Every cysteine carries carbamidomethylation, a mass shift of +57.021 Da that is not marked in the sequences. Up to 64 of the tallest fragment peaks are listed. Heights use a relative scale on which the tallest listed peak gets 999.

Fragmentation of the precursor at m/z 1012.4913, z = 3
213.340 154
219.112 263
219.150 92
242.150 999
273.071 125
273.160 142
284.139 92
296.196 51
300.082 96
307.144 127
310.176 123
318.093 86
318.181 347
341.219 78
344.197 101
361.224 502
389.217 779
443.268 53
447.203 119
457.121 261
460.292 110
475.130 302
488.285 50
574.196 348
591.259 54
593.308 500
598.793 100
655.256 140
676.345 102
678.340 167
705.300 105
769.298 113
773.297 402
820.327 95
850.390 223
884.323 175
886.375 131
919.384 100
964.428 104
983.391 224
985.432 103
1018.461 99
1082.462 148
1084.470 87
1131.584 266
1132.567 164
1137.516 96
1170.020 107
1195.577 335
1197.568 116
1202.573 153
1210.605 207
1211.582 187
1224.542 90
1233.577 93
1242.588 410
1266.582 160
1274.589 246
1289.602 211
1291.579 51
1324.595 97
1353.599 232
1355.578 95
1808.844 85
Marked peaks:
| m/z | ion |
|---|---|
| 242.15 | b3 |
| 310.18 | y2 |
| 318.18 | internal-VAF |
| 344.20 | internal-FVP |
| 361.22 | a4 |
| 389.22 | b4 |
| 447.20 | internal-PWY |
| 460.29 | a5 |
| 488.29 | b5 |
| 593.31 | y4 |
| 676.35 | y5-CH4SO |
| 678.34 | internal-PISGWH |
| 1131.58 | y9-CH4SO |
| 1195.58 | y9 |
| 1242.59 | y21-CH4SO++ |
| 1274.59 | y21++ |
Rank 1: AVAFVPISGWHGDNM[Oxidation]IEPTEKM[Oxidation]PWYK
Conf.: low, 60%
Neutral mass: 3034.452 Da

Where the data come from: Taxonomy: Dreissena polymorpha. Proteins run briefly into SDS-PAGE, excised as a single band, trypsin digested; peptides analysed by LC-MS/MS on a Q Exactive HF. The protease here was trypsin.